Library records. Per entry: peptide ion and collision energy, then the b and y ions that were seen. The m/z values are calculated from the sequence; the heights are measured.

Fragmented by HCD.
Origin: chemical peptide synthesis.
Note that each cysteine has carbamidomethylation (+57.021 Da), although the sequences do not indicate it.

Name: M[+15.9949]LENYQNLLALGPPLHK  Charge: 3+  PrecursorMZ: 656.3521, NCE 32
147.113 (70) "y1"
261.127 (170) "b2"
284.172 (210) "y2"
296.184 (70) "y5²⁺"
324.695 (70) "y6²⁺"
381.237 (60) "y7²⁺"
390.169 (120) "b3"
416.756 (30) "y8²⁺"
473.298 (30) "y9²⁺"
494.309 (190) "y4"
504.212 (150) "b4"
591.361 (670) "y5"
648.383 (1000) "y6"
667.276 (260) "b5"
761.467 (530) "y7"
795.334 (140) "b6"
832.504 (880) "y8"
853.965 (30) "y15²⁺"
909.377 (470) "b7"
945.588 (450) "y9"
1022.461 (300) "b8"
1058.672 (50) "y10"
1135.545 (10) "b9"
1172.715 (70) "y11"
1206.582 (30) "b10"

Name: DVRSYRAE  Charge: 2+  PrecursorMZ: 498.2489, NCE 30
148.060 (20) "y1"
215.103 (20) "b2"
219.098 (20) "y2"
371.204 (10) "b3"
389.204 (50) "b6²⁺"
391.201 (20) "y6²⁺"
424.722 (10) "b7²⁺"
440.735 (1000) "y7²⁺"
625.294 (40) "y5"

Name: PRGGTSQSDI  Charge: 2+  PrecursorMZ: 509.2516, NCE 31
132.102 (410) "y1"
247.129 (470) "y2"
254.161 (110) "b2"
278.646 (40) "b6²⁺"
334.161 (170) "y3"
342.675 (240) "b7²⁺"
368.204 (20) "b4"
386.191 (120) "b8²⁺"
443.704 (590) "b9²⁺"
462.219 (20) "y4"
469.252 (280) "b5"
556.284 (370) "b6"
684.342 (830) "b7"
771.374 (330) "b8"
886.401 (1000) "b9"
920.443 (40) "y9"

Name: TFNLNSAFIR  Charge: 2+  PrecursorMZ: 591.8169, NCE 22
175.119 (90) "y1"
249.123 (530) "b2"
288.203 (70) "y2"
363.166 (280) "b3"
435.271 (110) "y3"
467.759 (200) "y8²⁺"
476.250 (160) "b4"
506.309 (120) "y4"
541.293 (100) "y9²⁺"
590.293 (60) "b5"
593.341 (270) "y5"
677.325 (30) "b6"
707.383 (650) "y6"
748.362 (20) "b7"
820.468 (300) "y7"
895.431 (20) "b8"
934.510 (1000) "y8"
1008.515 (20) "b9"

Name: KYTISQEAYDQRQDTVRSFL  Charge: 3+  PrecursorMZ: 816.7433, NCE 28
292.166 (194) "b2"
393.213 (97) "b3"
506.297 (65) "b4"
625.336 (1000) "y10²⁺"
682.849 (32) "y11²⁺"
722.420 (194) "y6"
764.381 (65) "y12²⁺"
799.900 (194) "y13²⁺"
863.905 (32) "b14²⁺"
864.421 (194) "y14²⁺"
928.450 (161) "y15²⁺"
971.966 (709) "y16²⁺"
1028.508 (323) "y17²⁺"
1079.032 (871) "y18²⁺"
1160.564 (387) "y19²⁺"
1199.558 (97) "b10"